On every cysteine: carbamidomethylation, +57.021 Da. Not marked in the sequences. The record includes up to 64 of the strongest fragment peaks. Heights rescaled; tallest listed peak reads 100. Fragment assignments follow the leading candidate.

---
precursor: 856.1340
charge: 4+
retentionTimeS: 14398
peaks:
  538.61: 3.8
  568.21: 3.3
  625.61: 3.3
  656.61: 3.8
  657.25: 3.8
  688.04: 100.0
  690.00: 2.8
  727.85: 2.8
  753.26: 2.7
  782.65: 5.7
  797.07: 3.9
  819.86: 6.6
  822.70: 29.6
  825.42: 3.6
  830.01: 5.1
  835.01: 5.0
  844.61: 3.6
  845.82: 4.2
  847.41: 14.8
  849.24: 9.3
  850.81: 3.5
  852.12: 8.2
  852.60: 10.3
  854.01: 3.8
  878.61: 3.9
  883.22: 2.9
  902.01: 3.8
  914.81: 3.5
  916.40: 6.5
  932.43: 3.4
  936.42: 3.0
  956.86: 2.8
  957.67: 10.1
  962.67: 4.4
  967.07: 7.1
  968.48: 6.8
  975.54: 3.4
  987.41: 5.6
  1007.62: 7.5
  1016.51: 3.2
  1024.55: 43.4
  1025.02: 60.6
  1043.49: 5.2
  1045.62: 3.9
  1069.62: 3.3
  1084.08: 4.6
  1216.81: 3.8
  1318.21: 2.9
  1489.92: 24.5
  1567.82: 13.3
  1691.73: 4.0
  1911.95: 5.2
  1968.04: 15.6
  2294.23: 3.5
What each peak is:
688.04 → y10 2+
1489.92 → y11 +D
1968.04 → y15
1069.62 → b8
727.85 → b11 2+ +FTH
852.60 → b13 2+ +HL
967.07 → b15 2+ +ID
1024.55 → b16 2+ +D
975.54 → y15-H2O 2+
849.24 → b20-H2O 3+
822.70 → b19 3+ or y19-NH3 3+
Leading candidate: FFDKCELEFTHHLIDDFRDPAYYTWR
Estimated probability: 99%
Calculated monoisotopic mass: 3420.5662 Da | Error: -17.3 ppm | Bond coverage: 5 of 25 | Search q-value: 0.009 | Neutral mass: 3420.507 Da | Residues whose order the peaks leave open: F1-E8, F9-H11, H12-L13, I14-D15, F17-R26

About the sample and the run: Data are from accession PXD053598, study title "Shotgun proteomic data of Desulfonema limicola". The sample was sourced from Desulfonema limicola str. Jadebusen. Proteogenomic study of substrate-dependent catabolic and regulatory networks in the sulfate-reducing family Desulfobacteraceae. This dataset covers shotgun proteomes (soluble fraction) of Desulfonema limicola grown anaerobically with different organic substrates, here butyrate and a fatty acid mix, in biological replicates. Sample details: strain: Jadebusen; material: cells; extract: whole-cell urea/thiourea lysate, tryptic in-solution digest (shotgun). The sample was digested using trypsin. The instrument in this experiment was Bruker Daltonics amaZon series. Fragment tolerance: 0.5 m/z.